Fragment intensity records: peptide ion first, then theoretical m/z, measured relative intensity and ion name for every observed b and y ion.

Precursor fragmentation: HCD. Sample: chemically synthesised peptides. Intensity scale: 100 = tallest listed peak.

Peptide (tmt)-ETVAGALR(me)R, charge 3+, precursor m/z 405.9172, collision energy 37
175.119 74 y1
229.664 2 y3^2
265.182 3 y4^2
293.693 8 y5^2
329.211 8 y6^2
359.213 33 b1
378.746 8 y7^2
429.269 26 y8^2
460.260 100 b2
559.329 45 b3
586.378 13 y5
630.366 9 b4
657.415 11 y6
687.387 20 b5
758.425 14 b6
871.509 5 b7

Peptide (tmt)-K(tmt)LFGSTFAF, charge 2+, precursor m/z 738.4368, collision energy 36
166.086 11 y1
237.123 8 y2
384.192 1 y3
452.805 11 b4^2
496.321 39 b5^2
546.845 100 b6^2
587.428 12 b1
620.379 65 b7^2
655.897 37 b8^2
700.512 7 b2
847.581 6 b3
904.602 7 b4
991.634 11 b5
1092.682 12 b6
1239.750 4 b7
1310.787 1 b8

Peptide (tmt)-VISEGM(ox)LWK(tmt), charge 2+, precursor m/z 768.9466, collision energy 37
329.239 100 b1
376.276 63 y1
442.323 48 b2
529.355 23 b3
562.355 46 y2
658.397 27 b4
675.439 23 y3
715.419 28 b5
862.454 7 b6
879.496 3 y5
975.538 4 b7
1095.571 4 y7
1161.618 3 b8
1208.655 3 y8

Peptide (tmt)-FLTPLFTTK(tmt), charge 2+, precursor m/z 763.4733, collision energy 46
376.276 23 y1
377.239 100 b1
477.323 18 y2
490.323 47 b2
578.371 16 y3
591.370 24 b3
725.440 11 y4
801.507 4 b5
838.524 3 y5
935.576 8 y6
948.576 1 b6